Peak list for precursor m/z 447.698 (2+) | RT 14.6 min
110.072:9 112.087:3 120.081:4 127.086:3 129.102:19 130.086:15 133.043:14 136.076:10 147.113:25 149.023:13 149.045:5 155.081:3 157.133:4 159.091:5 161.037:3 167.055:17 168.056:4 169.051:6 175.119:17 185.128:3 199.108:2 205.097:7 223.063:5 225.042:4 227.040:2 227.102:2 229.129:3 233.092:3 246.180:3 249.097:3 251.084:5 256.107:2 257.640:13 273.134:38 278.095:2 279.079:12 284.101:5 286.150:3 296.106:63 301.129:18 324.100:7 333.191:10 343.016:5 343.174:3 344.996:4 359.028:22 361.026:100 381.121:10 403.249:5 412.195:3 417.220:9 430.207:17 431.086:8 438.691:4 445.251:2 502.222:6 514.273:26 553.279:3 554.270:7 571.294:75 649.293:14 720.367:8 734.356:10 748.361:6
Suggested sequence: C[+57.0215]YGPGANR
Chance of being right: 99%
Modifications: carbamidomethylation on C1; Intensity explained: 37%; Bonds covered: 5 of 7; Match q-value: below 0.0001; Source protein: Pectinesterase (AXG93_812s1110, A0A176W094); Species: Marchantia polymorpha; Residues the ladder does not order: G5-N7
Marked peaks: 112.087 imm(R-NH3) | 133.043 a1 | 136.076 imm(Y) | 175.119 y1 | 257.640 y5 2+ | 286.150 y6 2+ | 296.106 a2 | 324.100 b2 | 343.174 y3-NH3 | 381.121 b3 | 417.220 y4 | 438.691 precursor-H2O 2+ | 514.273 y5 | 554.270 y6-NH3 | 571.294 y6 | 734.356 y7

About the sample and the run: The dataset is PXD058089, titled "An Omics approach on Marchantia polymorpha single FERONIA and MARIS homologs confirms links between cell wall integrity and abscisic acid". The sample was sourced from Marchantia polymorpha. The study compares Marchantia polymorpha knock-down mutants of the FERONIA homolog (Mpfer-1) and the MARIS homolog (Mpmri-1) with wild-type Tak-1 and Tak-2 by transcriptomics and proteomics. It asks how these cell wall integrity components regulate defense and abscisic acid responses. Experimental condition: run type: fraction series; material: thallus with rhizoids; pooled conditions: Tak-1, Tak-2, Mpfer-1, Mpmri-1; extract: strong cation exchange fractionation; fraction: SCX fraction 8. Cleaved with trypsin. Instrument = Q Exactive Plus; fragmentation = HCD.